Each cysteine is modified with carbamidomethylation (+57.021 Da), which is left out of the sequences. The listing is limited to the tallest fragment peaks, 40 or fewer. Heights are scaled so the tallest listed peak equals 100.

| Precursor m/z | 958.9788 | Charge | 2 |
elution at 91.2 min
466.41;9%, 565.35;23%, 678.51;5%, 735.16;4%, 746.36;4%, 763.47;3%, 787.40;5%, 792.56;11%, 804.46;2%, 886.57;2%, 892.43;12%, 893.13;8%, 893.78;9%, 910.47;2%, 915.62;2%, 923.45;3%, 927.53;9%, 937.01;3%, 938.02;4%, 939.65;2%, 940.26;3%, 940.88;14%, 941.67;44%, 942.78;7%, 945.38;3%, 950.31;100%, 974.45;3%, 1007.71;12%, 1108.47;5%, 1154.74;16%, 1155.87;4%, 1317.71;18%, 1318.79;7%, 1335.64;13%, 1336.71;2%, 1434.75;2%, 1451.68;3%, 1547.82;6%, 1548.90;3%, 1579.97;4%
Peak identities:
* 466.41 = y3
* 565.35 = y4
* 678.51 = y5
* 746.36 = b6-NH3
* 763.47 = b6
* 792.56 = y6
* 892.43 = b7-H2O
* 893.78 = y7
* 910.47 = b7
* 950.31 = parent-H2O^2
* 1007.71 = y8
* 1108.47 = b9-NH3
* 1154.74 = y9
* 1155.87 = y9 13C
* 1317.71 = y10
* 1318.79 = y10 13C
* 1335.64 = b11-NH3
* 1336.71 = b11-NH3 13C
* 1434.75 = b12-NH3
* 1451.68 = b12
* 1547.82 = y12
* 1548.90 = y12 13C
* 1579.97 = b13
Potential peptides:
1. QQITEYFNTNIVQYR 0.99
PTMs: none
Chemical formula: C86H129N23O27
Error: +0.1 ppm
Bond coverage: 10 of 14
Protein: Phosphatidylinositol 4-kinase STT4 (STT4, P37297)
Protein positions: 765-779
Taxon: Saccharomyces cerevisiae
Observed mass: 1915.943 Da
Stretches of unproven order: Q1-I3, T4-E5, Y14-R15

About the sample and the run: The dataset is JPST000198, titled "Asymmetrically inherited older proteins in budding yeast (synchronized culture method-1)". Source organism: Saccharomyces cerevisiae. Sample conditions: material: mother cells; treatment: alpha-factor synchronization; time: one cell cycle after G1 release; fraction: fraction 10. The peptides come from proteins digested with trypsin. MS/MS acquired on LTQ Orbitrap. Fragment masses are of low resolution, good to about 0.5 m/z.